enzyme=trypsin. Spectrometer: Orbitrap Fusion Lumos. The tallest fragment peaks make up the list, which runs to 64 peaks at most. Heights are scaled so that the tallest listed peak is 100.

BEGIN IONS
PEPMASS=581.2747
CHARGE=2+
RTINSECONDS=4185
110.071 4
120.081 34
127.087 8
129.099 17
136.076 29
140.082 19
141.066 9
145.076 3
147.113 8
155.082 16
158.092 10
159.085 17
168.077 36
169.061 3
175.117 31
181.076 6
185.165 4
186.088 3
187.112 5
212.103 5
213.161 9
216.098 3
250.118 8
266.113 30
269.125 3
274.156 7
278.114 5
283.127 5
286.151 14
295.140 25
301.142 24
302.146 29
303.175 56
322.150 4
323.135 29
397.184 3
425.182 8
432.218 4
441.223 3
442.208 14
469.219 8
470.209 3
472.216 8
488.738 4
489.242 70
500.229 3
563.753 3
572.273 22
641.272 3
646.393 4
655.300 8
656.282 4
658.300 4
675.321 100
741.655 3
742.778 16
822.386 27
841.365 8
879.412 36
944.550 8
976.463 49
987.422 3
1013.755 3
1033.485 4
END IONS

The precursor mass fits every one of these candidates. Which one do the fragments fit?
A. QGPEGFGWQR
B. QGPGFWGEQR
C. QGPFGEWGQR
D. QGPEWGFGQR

Chosen: B (QGPGFWGEQR). The b and y ion matches total 8 for A, 12 for B, 9 for C and 8 for D.

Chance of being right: 99%
Peak assignments:
675.321 → y5
489.242 → y4
303.175 → y2
976.463 → y8
168.077 → b2-18
879.412 → y7
120.081 → Imm-F
175.117 → y1
266.113 → b3-17
323.135 → b4-17
822.386 → y6
572.273 → parent-18^2
155.082 → GP internal
286.151 → y2-17
158.092 → a2
127.087 → GP-28 internal
469.219 → b5-18
472.216 → y4-17
841.365 → b8-18
655.300 → b6-18
212.103 → GPG internal
322.150 → b4-18
432.218 → y3
488.738 → y8^2
656.282 → b6-17
1033.485 → y9
658.300 → y5-17
186.088 → b2
987.422 → b9
470.209 → b5-17
169.061 → b2-17